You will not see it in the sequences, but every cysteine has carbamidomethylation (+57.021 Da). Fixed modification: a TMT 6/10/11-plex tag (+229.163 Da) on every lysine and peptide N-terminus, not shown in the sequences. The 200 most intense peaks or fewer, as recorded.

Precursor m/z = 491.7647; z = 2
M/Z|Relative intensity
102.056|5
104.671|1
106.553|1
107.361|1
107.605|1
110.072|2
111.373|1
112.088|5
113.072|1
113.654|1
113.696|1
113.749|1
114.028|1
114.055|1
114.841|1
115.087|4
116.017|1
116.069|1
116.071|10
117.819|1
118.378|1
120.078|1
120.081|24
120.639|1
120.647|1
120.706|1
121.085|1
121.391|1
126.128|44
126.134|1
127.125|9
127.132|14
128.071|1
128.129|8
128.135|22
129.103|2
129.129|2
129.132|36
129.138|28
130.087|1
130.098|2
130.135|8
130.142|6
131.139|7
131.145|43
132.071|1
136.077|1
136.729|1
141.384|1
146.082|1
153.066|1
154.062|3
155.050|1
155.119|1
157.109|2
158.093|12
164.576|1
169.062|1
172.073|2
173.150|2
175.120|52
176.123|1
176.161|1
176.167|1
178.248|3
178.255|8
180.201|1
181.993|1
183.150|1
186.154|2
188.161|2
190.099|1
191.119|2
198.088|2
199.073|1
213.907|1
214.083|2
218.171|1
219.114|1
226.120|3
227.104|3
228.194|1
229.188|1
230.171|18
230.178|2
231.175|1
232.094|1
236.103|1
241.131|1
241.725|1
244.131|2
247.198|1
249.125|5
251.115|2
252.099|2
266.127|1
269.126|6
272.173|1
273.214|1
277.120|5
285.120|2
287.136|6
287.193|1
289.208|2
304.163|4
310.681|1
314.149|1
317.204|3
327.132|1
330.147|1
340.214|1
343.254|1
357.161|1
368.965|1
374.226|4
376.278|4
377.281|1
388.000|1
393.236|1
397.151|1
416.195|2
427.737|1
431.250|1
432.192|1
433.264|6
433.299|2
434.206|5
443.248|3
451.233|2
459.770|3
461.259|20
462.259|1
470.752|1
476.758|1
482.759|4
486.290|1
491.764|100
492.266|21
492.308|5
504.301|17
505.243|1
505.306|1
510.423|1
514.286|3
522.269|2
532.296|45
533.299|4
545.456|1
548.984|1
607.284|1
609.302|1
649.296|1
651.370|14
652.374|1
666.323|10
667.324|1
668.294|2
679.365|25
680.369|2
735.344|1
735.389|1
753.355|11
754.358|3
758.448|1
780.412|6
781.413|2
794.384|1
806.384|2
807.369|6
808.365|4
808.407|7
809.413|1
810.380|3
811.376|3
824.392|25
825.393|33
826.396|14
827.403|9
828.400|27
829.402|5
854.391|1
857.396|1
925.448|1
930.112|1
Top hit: SGSAFER, probability 99%
Chemical formula: C39[13C]4H68N11[15N]O14 | Backbone bonds with an ion: 6 of 6 | Protein: Formate dehydrogenase, alpha subunit (Dhaf_4271, B8FUK6) | Measured neutral mass: 981.515 Da
Fragment annotation: y1 (175.120) | y2 (304.163) | y3 (451.233) | y4 (522.269) | y5 (609.302) | y6 (666.323) | b1 (317.204) | b2 (374.226) | b3 (461.259) | b4 (532.296) | b5 (679.365) | b6 (808.407) | y1-H2O (157.109) | y1-NH3 (158.093) | y2-NH3 (287.136) | y3-NH3 (434.206) | y4-NH3 (505.243) | y6-NH3 (649.296) | b3-H2O (443.248) | b4-H2O (514.286) | a1 (289.208) | a3 (433.264) | a4 (504.301) | a5 (651.370) | a6 (780.412) | precursor-H2O(2+) (482.759) | precursor(2+) (491.764) | int. AF-CO (191.119) | int. AF (219.114) | int. FE-CO (249.125) | int. FE (277.120) | immonium E (102.056) | immonium R-NH3 (112.088) | immonium F (120.081) | tag ion (230.171) | tag reporter (126.128) | tag reporter (126.134) | tag reporter (127.125) | tag reporter (127.132) | tag reporter (128.129) | tag reporter (128.135) | tag reporter (129.129) | tag reporter (129.132) | tag reporter (129.138) | tag reporter (130.135) | tag reporter (130.142) | tag reporter (131.139) | tag reporter (131.145) | y1 isotope (176.123) | tag ion isotope (231.175) | b3 isotope (462.259) | precursor(2+) isotope (492.266) | a4 isotope (505.306) | b4 isotope (533.299) | a5 isotope (652.374) | y6 isotope (667.324) | b5 isotope (680.369) | a6 isotope (781.413) | b6 isotope (809.413)

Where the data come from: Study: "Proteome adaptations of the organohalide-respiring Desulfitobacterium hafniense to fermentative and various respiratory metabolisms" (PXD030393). The sample under study is from Desulfitobacterium hafniense DCB-2. Conditions of this sample: strain: DCB-2; material: cells; extract: OFF-Gel peptide fraction; fraction: 06. Cleavage enzyme: trypsin. Setup: Orbitrap Fusion Lumos, HCD.